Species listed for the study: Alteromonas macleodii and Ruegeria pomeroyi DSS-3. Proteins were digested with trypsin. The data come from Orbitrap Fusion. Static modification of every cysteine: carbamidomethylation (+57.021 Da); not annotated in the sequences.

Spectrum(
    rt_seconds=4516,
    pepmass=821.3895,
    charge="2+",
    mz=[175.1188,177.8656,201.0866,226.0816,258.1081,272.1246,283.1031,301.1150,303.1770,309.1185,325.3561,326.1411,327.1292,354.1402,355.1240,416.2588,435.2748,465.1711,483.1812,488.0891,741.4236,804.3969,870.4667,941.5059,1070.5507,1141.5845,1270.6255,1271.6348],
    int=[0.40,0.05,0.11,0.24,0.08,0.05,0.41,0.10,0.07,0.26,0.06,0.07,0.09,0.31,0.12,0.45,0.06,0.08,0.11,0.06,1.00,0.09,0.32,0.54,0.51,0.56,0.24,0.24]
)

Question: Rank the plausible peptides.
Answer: ENGAEAEAEPLDLGAR
Est. probability: 99%
Close rivals: -

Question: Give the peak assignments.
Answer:
  175.1188 y1+
  303.1770 y3+
  416.2588 y4+
  741.4236 y7+
  870.4667 y8+
  941.5059 y9+
  1070.5507 y10+
  1141.5845 y11+
  1270.6255 y12+
  301.1150 b3+
  226.0816 b2-H2O+
  283.1031 b3-H2O+
  354.1402 b4-H2O+
  355.1240 b4-NH3+
  483.1812 b5-H2O+
  201.0866 internal-AE
  258.1081 internal-GAE
  272.1246 internal-AEA
  1271.6348 y12+ isotope

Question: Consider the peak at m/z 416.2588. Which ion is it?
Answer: The peak at m/z 416.2588 is the ion y4+, which here means the last 4 residues (LGAR), charge 1+.

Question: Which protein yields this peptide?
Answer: DNA-binding protein, putative (SPO2068, Q5LRQ7, Ruegeria pomeroyi), residues 15 to 30.

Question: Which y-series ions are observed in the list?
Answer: y1, y3, y4, y7, y8, y9, y10, y11 and y12.

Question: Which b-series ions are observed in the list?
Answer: b3.